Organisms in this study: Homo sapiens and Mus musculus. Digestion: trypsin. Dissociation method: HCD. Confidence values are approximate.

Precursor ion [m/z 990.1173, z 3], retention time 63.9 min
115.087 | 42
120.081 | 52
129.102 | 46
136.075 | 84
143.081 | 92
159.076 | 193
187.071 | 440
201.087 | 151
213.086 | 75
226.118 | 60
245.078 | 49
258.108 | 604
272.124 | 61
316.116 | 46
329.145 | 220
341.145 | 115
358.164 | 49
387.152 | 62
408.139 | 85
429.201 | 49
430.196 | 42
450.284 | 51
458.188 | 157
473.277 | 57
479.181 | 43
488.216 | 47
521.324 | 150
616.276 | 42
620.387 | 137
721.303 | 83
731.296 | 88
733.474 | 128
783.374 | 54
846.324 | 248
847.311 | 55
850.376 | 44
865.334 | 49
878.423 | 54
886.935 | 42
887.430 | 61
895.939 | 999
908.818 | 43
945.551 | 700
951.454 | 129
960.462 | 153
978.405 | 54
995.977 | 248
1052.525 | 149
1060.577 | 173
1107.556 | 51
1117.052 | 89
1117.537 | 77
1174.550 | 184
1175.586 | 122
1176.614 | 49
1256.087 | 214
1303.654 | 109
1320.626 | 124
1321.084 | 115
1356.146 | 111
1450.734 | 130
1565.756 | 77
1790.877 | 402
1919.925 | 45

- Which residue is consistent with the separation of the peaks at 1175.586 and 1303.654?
  Gap of 128.068 observed, consistent with residue mass 128.059 for glutamine (Q).

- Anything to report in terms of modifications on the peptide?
  No, nothing to report.

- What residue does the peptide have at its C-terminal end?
  Lysine, K.

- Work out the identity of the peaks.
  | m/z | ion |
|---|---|
| 115.087 | internal AA-CO |
| 120.081 | F immonium |
| 129.102 | y1-H2O |
| 136.075 | Y immonium |
| 143.081 | internal AA |
| 159.076 | a2 |
| 187.071 | b2 |
| 201.087 | internal AE |
| 213.086 | internal DP |
| 226.118 | internal PQ |
| 245.078 | internal DE |
| 258.108 | b3 |
| 272.124 | internal AAE |
| 329.145 | b4 |
| 341.145 | internal PQD |
| 358.164 | internal DEL |
| 408.139 | internal EYD |
| 429.201 | internal DELA |
| 430.196 | a5 |
| 450.284 | y3 |
| 458.188 | b5 |
| 473.277 | y8++ |
| 479.181 | internal AEYD |
| 488.216 | internal PQDF |
| 521.324 | y4 |
| 616.276 | internal PQDFQ |
| 620.387 | y5 |
| 731.296 | internal PQDFQD |
| 733.474 | y6 |
| 783.374 | y13++ |
| 847.311 | b8-H2O |
| 865.334 | b8 |
| 886.935 | y15-H2O++ |
| 887.430 | y15-NH3++ |
| 895.939 | y15++ |
| 945.551 | y8 |
| 951.454 | y16-H2O++ |
| 960.462 | y16++ |
| 978.405 | b9 |
| 995.977 | y17++ |
| 1052.525 | y18++ |
| 1060.577 | y9 |
| 1117.052 | y19++ |
| 1174.550 | y20++ |
| 1175.586 | y10 |
| 1256.087 | y21++ |
| 1303.654 | y11 |
| 1320.626 | y22++ |
| 1356.146 | y23++ |
| 1450.734 | y12 |
| 1565.756 | y13 |
| 1790.877 | y15 |
| 1919.925 | y16 |

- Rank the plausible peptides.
    DAAAEYDELAEPQDFQDDPDIVAFRK | confident

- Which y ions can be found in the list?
  y3, y4, y5, y6, y8, y9, y10, y11, y12, y13, y15, y16, y17, y18, y19, y20, y21, y22 and y23.

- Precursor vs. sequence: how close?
  m/z calculated: 990.1210. Resulting error: -3.7 ppm.